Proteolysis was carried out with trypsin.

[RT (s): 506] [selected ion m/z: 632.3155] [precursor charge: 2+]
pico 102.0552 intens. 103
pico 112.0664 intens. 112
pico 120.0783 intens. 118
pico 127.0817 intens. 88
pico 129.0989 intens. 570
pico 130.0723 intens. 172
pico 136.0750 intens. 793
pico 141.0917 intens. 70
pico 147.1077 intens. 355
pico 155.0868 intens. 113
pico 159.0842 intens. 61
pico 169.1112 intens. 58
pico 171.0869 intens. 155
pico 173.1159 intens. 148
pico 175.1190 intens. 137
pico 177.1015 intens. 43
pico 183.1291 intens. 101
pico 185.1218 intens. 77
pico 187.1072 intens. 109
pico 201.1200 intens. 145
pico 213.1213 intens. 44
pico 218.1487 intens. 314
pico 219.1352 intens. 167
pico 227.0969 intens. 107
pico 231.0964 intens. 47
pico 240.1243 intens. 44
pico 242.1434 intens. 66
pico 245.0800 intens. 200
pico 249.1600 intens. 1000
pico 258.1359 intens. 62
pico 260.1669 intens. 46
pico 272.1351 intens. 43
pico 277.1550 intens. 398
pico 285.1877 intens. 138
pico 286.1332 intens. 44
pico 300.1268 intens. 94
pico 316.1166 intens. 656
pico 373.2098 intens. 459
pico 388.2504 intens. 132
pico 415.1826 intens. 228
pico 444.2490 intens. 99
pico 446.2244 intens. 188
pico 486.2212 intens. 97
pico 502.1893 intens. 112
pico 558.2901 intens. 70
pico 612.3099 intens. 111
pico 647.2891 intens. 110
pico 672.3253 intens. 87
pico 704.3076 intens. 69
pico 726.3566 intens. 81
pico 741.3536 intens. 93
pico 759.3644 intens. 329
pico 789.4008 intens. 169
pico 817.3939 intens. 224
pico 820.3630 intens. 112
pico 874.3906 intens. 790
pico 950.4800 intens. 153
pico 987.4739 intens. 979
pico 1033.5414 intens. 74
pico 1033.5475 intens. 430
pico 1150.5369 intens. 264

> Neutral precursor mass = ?
Applying (m/z − 1.00728) × 2 yields 1262.616 Da.

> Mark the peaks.
373.2098 [y3]; 444.2490 [y4]; 558.2901 [y5]; 672.3253 [y6]; 759.3644 [y7]; 874.3906 [y8]; 987.4739 [y9]; 1150.5369 [y10]; 277.1550 [b2]; 741.3536 [y7-H2O]; 249.1600 [a2]; 102.0552 [imm(E)]; 136.0750 [imm(Y)]

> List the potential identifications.
IYIDSNNAPEK 0.99